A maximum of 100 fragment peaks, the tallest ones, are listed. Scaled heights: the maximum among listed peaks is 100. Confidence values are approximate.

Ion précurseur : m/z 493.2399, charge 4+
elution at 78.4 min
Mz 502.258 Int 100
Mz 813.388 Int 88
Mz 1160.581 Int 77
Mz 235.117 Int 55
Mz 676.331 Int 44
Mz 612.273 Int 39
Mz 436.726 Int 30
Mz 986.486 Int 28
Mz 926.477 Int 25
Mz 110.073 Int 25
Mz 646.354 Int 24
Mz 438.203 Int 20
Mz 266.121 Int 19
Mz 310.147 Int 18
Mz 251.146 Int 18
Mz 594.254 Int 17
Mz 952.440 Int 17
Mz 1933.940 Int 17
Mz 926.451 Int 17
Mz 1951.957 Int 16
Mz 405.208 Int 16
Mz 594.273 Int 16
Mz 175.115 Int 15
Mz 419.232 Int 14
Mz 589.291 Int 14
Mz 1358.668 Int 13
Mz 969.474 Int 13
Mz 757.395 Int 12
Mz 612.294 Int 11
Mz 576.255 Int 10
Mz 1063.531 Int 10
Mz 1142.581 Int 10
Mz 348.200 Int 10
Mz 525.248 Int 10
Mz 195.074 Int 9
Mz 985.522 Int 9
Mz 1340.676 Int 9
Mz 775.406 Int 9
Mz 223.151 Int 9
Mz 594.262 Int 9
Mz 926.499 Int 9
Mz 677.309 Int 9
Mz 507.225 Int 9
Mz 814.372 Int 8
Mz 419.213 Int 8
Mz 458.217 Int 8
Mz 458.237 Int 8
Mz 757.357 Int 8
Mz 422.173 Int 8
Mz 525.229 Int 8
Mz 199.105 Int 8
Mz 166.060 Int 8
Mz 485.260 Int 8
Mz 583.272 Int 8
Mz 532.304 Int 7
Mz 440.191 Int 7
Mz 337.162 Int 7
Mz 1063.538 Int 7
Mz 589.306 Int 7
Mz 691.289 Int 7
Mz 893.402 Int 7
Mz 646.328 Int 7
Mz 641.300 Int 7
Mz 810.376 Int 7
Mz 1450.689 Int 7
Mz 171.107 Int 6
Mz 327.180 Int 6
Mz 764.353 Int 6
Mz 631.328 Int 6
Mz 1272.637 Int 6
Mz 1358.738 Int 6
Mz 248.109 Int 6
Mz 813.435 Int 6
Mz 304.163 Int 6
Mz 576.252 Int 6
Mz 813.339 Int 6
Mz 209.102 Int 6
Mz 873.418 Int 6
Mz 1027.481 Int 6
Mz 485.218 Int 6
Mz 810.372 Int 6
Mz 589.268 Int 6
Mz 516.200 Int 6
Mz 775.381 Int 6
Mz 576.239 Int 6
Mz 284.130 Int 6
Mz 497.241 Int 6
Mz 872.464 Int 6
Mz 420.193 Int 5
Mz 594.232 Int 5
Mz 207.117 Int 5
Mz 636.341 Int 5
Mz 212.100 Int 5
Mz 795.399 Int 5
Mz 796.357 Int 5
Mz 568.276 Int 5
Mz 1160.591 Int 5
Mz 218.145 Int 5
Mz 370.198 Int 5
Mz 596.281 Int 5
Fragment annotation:
304.16  y(2) +ER
405.21  y(3) +T
502.26  y(4) +P
589.29  y(5) +S
676.33  y(6) +S
813.39  y(7) +H
926.48  y(8) +I
1063.53  y(9) +H
1160.58  y(10) +P
631.33  y(11) 2+ +T
1358.67  y(12) +P
310.15  b(3) +TAH
438.20  b(4) +Q
525.25  b(5) +S
612.27  b(6) +S
810.38  b(8) +PT
796.36  y(7)-NH3
1142.58  y(10)-H2O
1340.68  y(12)-H2O
926.45  y(17)-NH3 2+
420.19  b(4)-H2O
507.23  b(5)-H2O
594.26  b(6)-H2O
1450.69  b(14)-H2O
209.10  int AH
337.16  int AHQ
440.19  int HQSS
485.26  int PHIH
110.07  Imm-H
Hits:
  TAHQSSPTPHIHSSPTER (very strong)
Modified residues: none
Monoisotopic mass: 1968.9402 Da
Bonds covered: 14 of 17
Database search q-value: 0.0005
Protein match: Cell division protein FtsA (ftsA, O25629)
Organism: Helicobacter pylori
Precursor neutral mass: 1968.930 Da
Order not shown by the fragments: T1-H3, E17-R18

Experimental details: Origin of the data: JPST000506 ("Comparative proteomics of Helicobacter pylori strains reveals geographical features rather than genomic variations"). Sample details: organism: Helicobacter pylori. Digested with trypsin.